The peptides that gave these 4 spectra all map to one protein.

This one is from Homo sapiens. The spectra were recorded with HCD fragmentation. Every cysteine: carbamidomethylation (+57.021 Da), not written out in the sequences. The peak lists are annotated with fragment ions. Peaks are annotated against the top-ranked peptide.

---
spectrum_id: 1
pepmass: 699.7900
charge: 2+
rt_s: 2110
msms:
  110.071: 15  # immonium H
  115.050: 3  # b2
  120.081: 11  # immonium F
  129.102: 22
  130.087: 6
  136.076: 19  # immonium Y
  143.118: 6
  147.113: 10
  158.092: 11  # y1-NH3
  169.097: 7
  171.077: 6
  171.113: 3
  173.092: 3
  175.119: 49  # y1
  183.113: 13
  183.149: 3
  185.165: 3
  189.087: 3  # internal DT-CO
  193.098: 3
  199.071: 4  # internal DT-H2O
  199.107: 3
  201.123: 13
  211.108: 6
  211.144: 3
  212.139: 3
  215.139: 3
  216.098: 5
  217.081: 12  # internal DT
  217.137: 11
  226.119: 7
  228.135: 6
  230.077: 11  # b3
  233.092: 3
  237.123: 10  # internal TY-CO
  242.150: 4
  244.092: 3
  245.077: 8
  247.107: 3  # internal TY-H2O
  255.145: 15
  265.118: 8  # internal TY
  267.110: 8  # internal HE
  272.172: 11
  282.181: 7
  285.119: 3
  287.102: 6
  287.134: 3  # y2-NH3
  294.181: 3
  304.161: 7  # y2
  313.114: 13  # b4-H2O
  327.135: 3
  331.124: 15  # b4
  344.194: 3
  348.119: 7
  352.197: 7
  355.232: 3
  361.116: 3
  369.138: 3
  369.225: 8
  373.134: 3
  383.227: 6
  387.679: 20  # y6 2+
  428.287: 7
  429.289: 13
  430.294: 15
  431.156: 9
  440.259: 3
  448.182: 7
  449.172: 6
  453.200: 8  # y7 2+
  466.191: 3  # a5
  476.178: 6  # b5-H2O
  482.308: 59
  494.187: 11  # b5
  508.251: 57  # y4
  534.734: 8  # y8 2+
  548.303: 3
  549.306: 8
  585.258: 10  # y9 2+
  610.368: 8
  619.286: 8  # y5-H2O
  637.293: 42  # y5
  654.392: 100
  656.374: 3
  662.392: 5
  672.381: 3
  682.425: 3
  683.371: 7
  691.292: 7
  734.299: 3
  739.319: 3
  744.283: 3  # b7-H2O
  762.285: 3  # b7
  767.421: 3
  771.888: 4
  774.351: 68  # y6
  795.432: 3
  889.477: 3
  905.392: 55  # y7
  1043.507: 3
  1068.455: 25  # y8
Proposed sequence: GGDTYMHEGFER (0.99)

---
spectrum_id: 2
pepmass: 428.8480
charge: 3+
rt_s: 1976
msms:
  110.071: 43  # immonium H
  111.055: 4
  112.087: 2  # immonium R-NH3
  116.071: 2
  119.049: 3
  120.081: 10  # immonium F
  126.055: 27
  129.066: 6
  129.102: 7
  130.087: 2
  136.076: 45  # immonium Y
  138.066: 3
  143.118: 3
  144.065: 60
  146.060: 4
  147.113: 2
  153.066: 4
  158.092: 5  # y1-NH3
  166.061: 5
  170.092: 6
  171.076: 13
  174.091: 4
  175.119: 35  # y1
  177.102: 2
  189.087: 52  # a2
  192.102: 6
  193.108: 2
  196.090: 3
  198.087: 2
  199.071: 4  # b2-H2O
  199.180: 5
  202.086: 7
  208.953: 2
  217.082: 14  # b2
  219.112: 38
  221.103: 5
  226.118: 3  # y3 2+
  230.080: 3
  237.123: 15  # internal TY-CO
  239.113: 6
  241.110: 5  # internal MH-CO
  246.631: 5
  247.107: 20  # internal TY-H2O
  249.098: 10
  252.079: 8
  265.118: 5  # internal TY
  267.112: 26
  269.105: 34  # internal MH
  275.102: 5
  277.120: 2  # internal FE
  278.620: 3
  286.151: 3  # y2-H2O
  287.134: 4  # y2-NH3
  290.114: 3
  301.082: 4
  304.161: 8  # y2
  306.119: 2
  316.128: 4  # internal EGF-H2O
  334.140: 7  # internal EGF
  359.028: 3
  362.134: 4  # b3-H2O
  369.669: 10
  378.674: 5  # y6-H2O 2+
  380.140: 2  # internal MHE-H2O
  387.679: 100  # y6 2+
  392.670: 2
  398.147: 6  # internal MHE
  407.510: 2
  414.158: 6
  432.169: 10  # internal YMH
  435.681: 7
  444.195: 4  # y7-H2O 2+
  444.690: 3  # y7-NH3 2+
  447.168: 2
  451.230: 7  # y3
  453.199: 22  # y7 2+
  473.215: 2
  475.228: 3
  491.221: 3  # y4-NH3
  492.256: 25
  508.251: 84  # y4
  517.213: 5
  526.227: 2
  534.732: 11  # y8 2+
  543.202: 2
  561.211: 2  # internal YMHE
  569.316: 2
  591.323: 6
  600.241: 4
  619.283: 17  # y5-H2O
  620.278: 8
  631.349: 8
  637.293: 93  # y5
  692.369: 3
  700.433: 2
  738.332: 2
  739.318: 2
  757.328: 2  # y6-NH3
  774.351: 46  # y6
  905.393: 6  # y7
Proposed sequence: DTYMHEGFER (0.99)

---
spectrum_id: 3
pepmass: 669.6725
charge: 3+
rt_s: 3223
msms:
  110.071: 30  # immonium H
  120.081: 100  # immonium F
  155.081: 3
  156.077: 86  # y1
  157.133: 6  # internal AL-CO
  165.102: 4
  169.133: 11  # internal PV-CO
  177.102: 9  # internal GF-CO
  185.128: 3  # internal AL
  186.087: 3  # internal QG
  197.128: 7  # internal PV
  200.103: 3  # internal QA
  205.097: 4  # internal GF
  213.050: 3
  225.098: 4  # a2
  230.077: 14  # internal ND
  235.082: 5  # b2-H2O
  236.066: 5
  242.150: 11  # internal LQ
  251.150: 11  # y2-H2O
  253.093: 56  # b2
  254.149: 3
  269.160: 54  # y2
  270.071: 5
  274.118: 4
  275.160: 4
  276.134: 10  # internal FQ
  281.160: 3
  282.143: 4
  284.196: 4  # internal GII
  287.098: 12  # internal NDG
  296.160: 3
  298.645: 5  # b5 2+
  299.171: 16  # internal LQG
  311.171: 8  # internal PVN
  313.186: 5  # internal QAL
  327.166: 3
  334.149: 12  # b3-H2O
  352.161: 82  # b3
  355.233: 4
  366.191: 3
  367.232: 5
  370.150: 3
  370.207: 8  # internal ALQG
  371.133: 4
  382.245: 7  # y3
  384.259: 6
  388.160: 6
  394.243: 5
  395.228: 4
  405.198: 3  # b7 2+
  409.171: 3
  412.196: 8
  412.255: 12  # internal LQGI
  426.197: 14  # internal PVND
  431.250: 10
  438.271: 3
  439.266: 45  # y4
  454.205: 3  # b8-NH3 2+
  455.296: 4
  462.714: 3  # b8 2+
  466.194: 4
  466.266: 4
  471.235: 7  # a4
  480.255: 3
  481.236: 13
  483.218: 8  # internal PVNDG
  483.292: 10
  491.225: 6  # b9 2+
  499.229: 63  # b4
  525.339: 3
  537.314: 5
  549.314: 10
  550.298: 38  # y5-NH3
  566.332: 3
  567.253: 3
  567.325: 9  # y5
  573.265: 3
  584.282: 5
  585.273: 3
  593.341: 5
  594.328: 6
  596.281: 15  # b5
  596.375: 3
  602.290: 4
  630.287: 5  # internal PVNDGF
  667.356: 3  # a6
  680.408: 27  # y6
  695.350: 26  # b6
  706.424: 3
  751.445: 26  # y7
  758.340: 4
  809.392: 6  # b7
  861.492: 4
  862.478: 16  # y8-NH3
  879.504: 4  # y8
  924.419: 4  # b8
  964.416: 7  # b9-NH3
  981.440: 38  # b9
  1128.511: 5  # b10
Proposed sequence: DHVFPVNDGFQALQGIIH (0.99)

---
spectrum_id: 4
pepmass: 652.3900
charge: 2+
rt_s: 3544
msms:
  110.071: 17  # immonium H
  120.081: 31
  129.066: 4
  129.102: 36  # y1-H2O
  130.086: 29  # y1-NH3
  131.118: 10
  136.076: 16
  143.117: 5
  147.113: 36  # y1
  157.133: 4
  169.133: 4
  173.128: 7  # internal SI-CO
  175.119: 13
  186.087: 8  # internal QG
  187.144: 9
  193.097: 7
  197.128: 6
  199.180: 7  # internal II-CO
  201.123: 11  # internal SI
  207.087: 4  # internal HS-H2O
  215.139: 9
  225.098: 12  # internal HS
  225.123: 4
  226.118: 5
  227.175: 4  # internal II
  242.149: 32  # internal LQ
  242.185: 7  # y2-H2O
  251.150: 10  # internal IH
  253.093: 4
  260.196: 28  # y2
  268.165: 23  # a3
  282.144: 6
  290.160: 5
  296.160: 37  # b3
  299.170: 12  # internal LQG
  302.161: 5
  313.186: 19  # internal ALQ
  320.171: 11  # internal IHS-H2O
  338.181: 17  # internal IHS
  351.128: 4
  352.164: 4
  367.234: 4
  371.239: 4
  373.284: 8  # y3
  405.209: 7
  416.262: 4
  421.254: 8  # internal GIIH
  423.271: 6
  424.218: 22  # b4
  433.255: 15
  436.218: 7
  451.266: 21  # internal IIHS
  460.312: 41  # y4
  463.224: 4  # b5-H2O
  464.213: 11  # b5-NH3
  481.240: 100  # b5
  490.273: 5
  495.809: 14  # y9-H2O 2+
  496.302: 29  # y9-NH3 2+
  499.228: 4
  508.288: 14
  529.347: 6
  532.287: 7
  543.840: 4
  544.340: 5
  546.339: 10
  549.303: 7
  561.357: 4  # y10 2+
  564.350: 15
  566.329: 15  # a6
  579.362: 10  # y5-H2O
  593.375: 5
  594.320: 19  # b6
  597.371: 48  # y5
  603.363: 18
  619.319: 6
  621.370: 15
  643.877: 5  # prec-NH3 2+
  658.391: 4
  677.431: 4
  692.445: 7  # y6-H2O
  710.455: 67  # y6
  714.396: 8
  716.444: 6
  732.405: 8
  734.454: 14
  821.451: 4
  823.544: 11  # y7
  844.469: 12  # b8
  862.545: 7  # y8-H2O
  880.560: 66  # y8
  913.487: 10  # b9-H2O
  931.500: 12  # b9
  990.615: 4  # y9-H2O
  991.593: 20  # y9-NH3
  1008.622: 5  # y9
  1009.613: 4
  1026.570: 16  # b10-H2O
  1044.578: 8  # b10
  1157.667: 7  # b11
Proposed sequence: [Gln->pyro-Glu]-QALQGIIHSILK (0.99)

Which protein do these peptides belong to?
Anthrax toxin receptor 1 (ANTXR1, Q9H6X2).

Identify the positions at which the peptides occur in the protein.
GGDTYMHEGFER (115-126), DTYMHEGFER (117-126), DHVFPVNDGFQALQGIIH (196-213), QALQGIIHSILK (206-217).

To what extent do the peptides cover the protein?
Coverage by residue: 34 of 564 (6%).